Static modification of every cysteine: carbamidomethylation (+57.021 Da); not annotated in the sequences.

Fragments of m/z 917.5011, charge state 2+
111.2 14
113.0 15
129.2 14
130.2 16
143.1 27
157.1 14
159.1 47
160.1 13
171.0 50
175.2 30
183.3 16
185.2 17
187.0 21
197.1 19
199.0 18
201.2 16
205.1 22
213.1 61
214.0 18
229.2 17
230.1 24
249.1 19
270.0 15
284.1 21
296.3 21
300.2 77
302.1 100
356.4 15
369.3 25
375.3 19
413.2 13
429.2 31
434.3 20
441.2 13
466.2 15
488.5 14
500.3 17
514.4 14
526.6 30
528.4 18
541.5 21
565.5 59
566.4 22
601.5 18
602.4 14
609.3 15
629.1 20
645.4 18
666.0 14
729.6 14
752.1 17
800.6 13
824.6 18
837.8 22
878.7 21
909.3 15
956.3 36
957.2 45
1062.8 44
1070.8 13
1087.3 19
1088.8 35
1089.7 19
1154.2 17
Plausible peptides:
1. LWEVSMPLLEAPPPVR [90%]
Modified residues: none
Elemental formula: C86H136N20O22S
Calculated monoisotopic mass: 1832.9859 Da
Matched intensity: 28%
Backbone bonds with an ion: 7 of 15
Protein match: Glucose-6-phosphate 1-dehydrogenase (zwf, A0AAX3WJQ7)
Taxon: Methylorubrum extorquens
Precursor neutral mass: 1832.988 Da
Order not shown by the fragments: L1-W2, S5-M6, P7-L8, L9-A11, P12-V15
What each peak is:
* 300.2 = b2
* 565.5 = y5
* 159.1 = imm(W)
* 956.3 = b8
* 1088.8 = y10
* 429.2 = b3
* 175.2 = y1
* 566.4 = y5 iso1
* 878.7 = y8
* 1089.7 = y10 iso1
* 528.4 = b4
* 500.3 = a4
* 157.1 = y1-H2O

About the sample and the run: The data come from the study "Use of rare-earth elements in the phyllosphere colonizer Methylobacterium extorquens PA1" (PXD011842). The sample was taken from Methylorubrum extorquens PA1. Cells lysed in 8 M urea by sonication, reduced with TCEP, alkylated with iodoacetamide, trypsin-digested, C18-desalted; nanoLC on a 50 cm EASY-Spray C18 column, Orbitrap Fusion DDA top-speed with HCD and ion-trap MS2. Conditions of this sample: strain: PA1; material: bacterial cells. Peptides were generated by digestion with trypsin. The mass spectrometer used was Orbitrap Fusion, with HCD as the fragmentation method. Expect fragment mass errors of up to 0.5 m/z.